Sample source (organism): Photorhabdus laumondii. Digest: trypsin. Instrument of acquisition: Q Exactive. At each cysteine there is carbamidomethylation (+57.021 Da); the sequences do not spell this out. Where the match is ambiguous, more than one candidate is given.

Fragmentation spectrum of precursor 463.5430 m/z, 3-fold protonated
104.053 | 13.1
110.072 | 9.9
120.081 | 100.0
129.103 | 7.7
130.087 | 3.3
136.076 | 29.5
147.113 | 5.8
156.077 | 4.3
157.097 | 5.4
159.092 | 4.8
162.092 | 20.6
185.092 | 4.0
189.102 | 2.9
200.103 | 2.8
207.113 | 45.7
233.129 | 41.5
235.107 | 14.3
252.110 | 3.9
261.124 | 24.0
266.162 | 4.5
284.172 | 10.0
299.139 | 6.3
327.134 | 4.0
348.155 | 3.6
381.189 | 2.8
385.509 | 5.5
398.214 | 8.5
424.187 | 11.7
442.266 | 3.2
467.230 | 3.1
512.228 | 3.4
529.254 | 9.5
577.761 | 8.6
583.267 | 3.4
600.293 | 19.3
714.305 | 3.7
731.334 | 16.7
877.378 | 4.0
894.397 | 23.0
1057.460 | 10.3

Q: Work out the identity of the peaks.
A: [(104.053, "imm(M)"), (110.072, "imm(H)"), (120.081, "imm(F)"), (129.103, "y1-H2O"), (130.087, "y1-NH3"), (136.076, "imm(Y)"), (147.113, "y1"), (157.097, "int. SP-CO"), (185.092, "int. SP"), (207.113, "a2"), (233.129, "int. PY-CO"), (235.107, "b2"), (252.110, "int. NH"), (261.124, "int. PY"), (266.162, "y2-H2O"), (284.172, "y2"), (299.139, "int. YY-CO"), (327.134, "int. YY"), (348.155, "int. SPY"), (381.189, "y3-NH3"), (385.509, "y9 3+"), (398.214, "y3"), (424.187, "int. PYY"), (512.228, "y4-NH3"), (529.254, "y4"), (577.761, "y9 2+"), (583.267, "y5-NH3"), (600.293, "y5"), (714.305, "y6-NH3"), (731.334, "y6"), (877.378, "y7-NH3"), (894.397, "y7"), (1057.460, "y8")]

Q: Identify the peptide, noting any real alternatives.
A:
#1 FSPYYMAMNHK, confident